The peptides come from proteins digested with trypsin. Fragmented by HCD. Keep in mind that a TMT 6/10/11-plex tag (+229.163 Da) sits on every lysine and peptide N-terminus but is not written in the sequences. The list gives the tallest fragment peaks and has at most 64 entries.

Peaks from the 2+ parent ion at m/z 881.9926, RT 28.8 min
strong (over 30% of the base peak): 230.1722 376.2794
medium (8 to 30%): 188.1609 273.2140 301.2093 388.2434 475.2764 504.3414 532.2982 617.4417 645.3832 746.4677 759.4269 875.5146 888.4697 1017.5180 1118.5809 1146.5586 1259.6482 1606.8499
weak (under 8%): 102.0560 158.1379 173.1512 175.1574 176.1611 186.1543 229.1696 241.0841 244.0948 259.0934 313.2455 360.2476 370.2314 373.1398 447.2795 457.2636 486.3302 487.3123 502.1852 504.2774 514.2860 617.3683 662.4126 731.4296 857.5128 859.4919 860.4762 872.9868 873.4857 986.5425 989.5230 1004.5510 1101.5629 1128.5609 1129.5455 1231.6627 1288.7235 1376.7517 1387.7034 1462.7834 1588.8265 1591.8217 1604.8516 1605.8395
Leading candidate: ASSGLNEEEIQK (very high)
Molecular formula: C69[13C]8H129N17[15N]2O27
Calculated monoisotopic mass: 1761.9514 Da
Precursor error: +10.9 ppm
Cleavages seen: 11 of 11
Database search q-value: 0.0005
Precursor neutral mass: 1761.971 Da
Peak identities: {"230.1722": "whole tag", "376.2794": "y_1", "301.2093": "b_1", "504.3414": "y_2", "532.2982": "b_4", "1146.5586": "b_9", "273.2140": "a_1", "388.2434": "b_2", "1017.5180": "b_8", "645.3832": "b_5", "759.4269": "b_6", "475.2764": "b_3", "888.4697": "b_7", "746.4677": "y_4", "1259.6482": "b_10", "875.5146": "y_5", "447.2795": "a_3", "360.2476": "a_2", "873.4857": "precursor-NH3^2", "860.4762": "a_7", "487.3123": "y_2-NH3", "872.9868": "precursor-H2O^2", "1387.7034": "b_11", "1004.5510": "y_6", "989.5230": "a_8", "502.1852": "int. NEEE", "1462.7834": "y_11", "244.0948": "int. NE", "1101.5629": "y_7-NH3", "373.1398": "int. NEE", "102.0560": "E immonium", "259.0934": "int. EE", "514.2860": "b_4-H2O", "486.3302": "y_2-H2O", "457.2636": "b_3-H2O", "731.4296": "a_6", "241.0841": "int. EE-H2O", "370.2314": "b_2-H2O", "986.5425": "y_6-H2O"}